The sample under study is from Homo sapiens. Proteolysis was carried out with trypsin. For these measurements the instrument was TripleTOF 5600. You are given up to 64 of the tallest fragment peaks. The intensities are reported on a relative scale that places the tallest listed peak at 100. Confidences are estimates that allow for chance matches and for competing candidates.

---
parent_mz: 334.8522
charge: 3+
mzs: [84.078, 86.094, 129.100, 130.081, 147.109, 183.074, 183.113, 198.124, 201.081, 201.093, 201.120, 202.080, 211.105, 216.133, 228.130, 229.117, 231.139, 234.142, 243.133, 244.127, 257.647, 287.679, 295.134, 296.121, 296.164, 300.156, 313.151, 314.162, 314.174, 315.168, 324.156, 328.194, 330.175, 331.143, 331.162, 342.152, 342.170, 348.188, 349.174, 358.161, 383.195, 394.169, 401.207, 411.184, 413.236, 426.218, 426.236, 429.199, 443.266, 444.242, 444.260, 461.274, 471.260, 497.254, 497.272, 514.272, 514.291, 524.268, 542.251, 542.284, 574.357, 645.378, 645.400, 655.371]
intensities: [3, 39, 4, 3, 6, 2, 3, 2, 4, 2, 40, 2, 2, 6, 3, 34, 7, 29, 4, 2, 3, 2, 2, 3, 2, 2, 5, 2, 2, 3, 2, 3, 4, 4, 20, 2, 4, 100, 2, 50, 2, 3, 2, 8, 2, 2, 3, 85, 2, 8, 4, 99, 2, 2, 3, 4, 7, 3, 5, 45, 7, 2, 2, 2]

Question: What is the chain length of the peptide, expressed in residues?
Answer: Number of residues: 9.

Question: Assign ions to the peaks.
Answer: 147.109 y1 | 234.142 y2 | 348.188 y3 | 461.274 y4 | 231.139 y4 2+ | 574.357 y5 | 287.679 y5 2+ | 645.400 y6 | 444.260 y8 2+ | 229.117 b2 | 358.161 b3 | 429.199 b4 | 542.284 b5 | 655.371 b6 | 129.100 y1-H2O | 130.081 y1-NH3 | 216.133 y2-H2O | 331.162 y3-NH3 | 443.266 y4-H2O | 444.242 y4-NH3 | 211.105 b2-H2O | 411.184 b4-H2O | 524.268 b5-H2O | 201.120 a2 | 330.175 a3 | 401.207 a4 | 514.291 a5 | 202.080 int NS | 228.130 int LN | 243.133 int LE | 296.164 int LEA-H2O | 314.174 int LEA | 315.168 int LNS | 84.078 K-NH3 immonium | 86.094 L/I immonium

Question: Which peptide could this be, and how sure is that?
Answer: DLEALLNSK
Est. probability: 0.99

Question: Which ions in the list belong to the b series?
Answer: b2, b3, b4, b5 and b6.

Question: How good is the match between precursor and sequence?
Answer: The error is -4.5 ppm, given a calculated m/z of 334.8537.

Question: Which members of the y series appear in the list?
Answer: y1, y2, y3, y4, y5, y6 and y8.